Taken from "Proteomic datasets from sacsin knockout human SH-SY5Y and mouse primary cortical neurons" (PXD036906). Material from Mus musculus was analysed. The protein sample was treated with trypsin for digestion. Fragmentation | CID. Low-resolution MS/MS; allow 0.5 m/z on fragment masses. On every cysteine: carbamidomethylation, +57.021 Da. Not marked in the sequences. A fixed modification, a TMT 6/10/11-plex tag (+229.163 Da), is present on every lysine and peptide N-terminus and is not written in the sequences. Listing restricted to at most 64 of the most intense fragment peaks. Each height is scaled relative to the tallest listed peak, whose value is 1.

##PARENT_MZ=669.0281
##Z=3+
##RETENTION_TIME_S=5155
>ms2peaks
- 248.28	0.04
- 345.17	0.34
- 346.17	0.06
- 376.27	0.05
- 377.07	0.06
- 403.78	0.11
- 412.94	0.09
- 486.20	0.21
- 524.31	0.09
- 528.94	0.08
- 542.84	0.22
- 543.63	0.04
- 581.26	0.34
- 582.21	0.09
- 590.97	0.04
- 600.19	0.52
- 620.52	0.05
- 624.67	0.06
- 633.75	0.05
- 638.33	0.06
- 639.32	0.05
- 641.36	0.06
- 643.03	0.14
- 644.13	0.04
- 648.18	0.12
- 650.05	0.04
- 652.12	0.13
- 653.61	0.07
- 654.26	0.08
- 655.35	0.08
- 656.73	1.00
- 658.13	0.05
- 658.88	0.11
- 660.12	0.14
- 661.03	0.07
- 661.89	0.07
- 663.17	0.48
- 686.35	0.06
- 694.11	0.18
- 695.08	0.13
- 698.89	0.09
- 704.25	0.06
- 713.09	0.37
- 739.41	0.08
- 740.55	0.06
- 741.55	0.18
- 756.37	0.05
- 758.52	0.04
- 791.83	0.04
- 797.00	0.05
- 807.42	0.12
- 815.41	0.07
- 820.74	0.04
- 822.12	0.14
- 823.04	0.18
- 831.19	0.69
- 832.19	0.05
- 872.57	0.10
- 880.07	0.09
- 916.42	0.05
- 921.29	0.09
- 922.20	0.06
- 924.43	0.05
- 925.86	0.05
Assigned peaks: {"345.17": "b1", "412.94": "b6^2+", "486.20": "b7^2+", "524.31": "y4", "542.84": "b8^2+", "581.26": "y5", "582.21": "y5 13C", "600.19": "b9^2+", "638.33": "a4", "656.73": "b10^2+", "663.17": "parent-H2O^3+", "713.09": "b11^2+", "741.55": "b12^2+", "807.42": "y7", "823.04": "b13^2+", "831.19": "y15^2+", "872.57": "b14^2+"}
Top candidate: DPHSSAFLNLIGYVSR
Assignment confidence: very high, 99%
Lower-ranked matches: none found
Monoisotopic mass: 2004.0632 Da | Precursor mass error: -0.3 ppm | Bond coverage: 10 of 15 | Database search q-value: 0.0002 | From protein: Biliverdin reductase A (Blvra, Q9CY64) | Location: 29-44 | Protein's organism: Mus musculus